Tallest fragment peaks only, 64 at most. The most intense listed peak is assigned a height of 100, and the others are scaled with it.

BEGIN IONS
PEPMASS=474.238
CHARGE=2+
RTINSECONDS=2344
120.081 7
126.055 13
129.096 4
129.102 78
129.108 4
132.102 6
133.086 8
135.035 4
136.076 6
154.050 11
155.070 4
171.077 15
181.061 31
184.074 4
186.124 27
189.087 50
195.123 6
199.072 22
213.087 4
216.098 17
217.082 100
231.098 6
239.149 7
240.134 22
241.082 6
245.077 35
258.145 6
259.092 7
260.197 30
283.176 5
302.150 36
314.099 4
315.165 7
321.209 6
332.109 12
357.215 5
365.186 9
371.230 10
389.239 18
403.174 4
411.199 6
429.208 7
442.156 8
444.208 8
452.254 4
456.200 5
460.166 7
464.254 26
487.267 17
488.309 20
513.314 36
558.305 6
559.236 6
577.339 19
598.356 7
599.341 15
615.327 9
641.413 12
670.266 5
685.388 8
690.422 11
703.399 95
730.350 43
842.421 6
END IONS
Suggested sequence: DESQVEKL (99%)
Formula: C39H66N10O17; Theoretical neutral mass: 946.4607 Da; Bonds covered: 6 of 7; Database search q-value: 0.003; Protein: Pleckstrin homology domain-containing family S member 1 (PLEKHS1, Q5SXH7); Residues: 314-321
Explained peaks: 217.082 [a2], 703.399 [y6], 245.077 [b2], 260.197 [y2], 488.309 [y4], 389.239 [y3], 599.341 [y5-NH3], 332.109 [b3], 371.230 [y3-H2O], 444.208 [int. ESQV], 442.156 [b4-H2O], 685.388 [y6-H2O], 460.166 [b4], 315.165 [int. SQV], 598.356 [y5-H2O], 559.236 [b5], 132.102 [y1], 357.215 [int. VEK], 670.266 [b6-H2O], 314.099 [b3-H2O]
Probable second peptide in the scan: EEIIVKAM(ox) [z=2] - 259.092 [b2], 365.186 [y3], 464.254 [y4], 577.339 [y5], 690.422 [y6]

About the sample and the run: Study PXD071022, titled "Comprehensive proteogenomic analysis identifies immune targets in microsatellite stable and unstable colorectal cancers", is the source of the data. The sample is from Homo sapiens. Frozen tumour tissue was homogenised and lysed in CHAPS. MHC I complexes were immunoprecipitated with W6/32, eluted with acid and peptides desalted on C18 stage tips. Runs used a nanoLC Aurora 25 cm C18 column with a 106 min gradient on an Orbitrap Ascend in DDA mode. The sample: material: primary tumor tissue (large intestine); clinical group: colorectal adenocarcinoma; extract: HLA class I peptides (W6/32 immunoprecipitation). The peptides went into the measurement without being digested by a protease. Measured on Orbitrap Ascend.